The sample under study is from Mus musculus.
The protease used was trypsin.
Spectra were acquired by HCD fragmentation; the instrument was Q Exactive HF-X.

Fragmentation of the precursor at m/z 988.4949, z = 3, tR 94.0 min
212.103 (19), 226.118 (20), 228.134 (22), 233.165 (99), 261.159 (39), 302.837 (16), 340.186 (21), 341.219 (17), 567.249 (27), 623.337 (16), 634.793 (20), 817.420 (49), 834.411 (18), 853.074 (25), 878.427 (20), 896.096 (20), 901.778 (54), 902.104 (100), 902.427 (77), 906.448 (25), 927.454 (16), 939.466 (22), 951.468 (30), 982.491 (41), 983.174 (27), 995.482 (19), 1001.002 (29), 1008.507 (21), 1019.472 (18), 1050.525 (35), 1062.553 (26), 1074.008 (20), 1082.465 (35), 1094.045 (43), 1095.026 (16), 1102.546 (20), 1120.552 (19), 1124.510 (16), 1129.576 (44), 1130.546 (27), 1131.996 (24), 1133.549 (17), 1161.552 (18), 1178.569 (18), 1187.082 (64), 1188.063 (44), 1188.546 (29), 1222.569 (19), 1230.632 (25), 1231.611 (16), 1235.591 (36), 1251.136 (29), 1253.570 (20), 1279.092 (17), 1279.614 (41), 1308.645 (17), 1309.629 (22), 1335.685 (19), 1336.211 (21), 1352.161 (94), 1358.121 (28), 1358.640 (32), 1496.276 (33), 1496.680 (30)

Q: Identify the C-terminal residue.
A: Lysine, i.e. K.

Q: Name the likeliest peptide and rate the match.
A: FISDKDASVVGFFRDLFSDGHSEFLK [0.99]

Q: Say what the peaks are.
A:
902.104  y24³⁺ isotope
233.165  a2
1352.161  y24²⁺
1187.082  y21²⁺
901.778  y24³⁺
817.420  y7
1129.576  y20²⁺
1094.045  y19²⁺
982.491  precursor-H2O³⁺
1279.614  y11
261.159  b2
1050.525  y18²⁺
951.468  y16²⁺
1251.136  y22²⁺
1001.002  y17²⁺
1062.553  b10
939.466  y25³⁺
1074.008  b19²⁺
1102.546  b20²⁺
1120.552  y20-H2O²⁺
834.411  b15-NH3²⁺
1019.472  y9
1178.569  y21-NH3²⁺
1308.645  y23²⁺
1279.092  b23²⁺
623.337  y5